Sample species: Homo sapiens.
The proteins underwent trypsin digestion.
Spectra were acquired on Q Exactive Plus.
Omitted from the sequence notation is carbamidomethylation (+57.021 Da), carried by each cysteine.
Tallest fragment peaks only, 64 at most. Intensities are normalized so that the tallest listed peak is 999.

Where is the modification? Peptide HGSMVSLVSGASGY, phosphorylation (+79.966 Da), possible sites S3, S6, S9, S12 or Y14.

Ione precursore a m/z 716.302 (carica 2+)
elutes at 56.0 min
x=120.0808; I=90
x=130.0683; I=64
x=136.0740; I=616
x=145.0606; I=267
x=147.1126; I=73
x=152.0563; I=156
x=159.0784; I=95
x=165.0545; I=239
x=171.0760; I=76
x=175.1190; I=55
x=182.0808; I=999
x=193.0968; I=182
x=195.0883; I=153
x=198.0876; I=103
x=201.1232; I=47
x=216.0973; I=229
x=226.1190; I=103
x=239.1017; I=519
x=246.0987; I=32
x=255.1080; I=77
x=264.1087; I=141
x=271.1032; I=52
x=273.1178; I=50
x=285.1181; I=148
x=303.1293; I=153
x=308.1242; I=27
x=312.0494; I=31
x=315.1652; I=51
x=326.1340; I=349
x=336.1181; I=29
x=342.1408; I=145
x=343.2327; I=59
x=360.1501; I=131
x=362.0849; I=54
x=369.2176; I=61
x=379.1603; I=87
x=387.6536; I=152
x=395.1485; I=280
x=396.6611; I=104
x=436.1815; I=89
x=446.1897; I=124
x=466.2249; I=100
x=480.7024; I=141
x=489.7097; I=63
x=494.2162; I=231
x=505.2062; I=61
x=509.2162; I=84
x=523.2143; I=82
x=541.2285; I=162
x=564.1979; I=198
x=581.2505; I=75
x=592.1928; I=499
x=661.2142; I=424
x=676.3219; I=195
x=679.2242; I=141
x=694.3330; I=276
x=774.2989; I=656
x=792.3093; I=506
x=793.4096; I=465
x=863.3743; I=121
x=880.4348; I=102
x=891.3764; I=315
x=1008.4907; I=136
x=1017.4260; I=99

Assigned site S3: HGS(ph)MVSLVSGASGY. S3, not S6, is consistent with b3+ at 362.0849 and b5+ at 592.1928. Localization to S3 is in line with b5+ at 592.1928, b7+ at 792.3093 and b8+ at 891.3764; localization to S9 is not. S3 accounts for y3+ at 326.1340, b5+ at 592.1928 and b7+ at 792.3093, which S12 cannot do.

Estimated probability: 0.99
Fragment assignments:
182.0808 y1+
774.2989 b7-H2O+
136.0740 Y immonium
239.1017 y2+
792.3093 b7+
592.1928 b5+
793.4096 b8-H3PO4+
661.2142 b6-H2O+
326.1340 y3+
891.3764 b8+
395.1485 b4-H3PO4+
694.3330 b7-H3PO4+
145.0606 internal-SG
494.2162 b5-H3PO4+
216.0973 internal-SGA
564.1979 a5+
541.2285 y6+
303.1293 internal-SGAS
195.0883 b2+
387.6536 b7-H2O++
480.7024 b9-H2O++
679.2242 b6+
264.1087 b3-H3PO4+
1008.4907 b11-H3PO4+
446.1897 b8++
396.6611 b7++
198.0876 internal-SGA-H2O
880.4348 b9-H3PO4+
1017.4260 b10-H2O+
436.1815 y5-H2O+
379.1603 y4-H2O+
509.2162 b10-H2O++
523.2143 y6-H2O+
581.2505 b6-H3PO4+
489.7097 b9++
362.0849 b3+
315.1652 internal-VSGA
273.1178 internal-GASG
201.1232 internal-SL
308.1242 y3-H2O+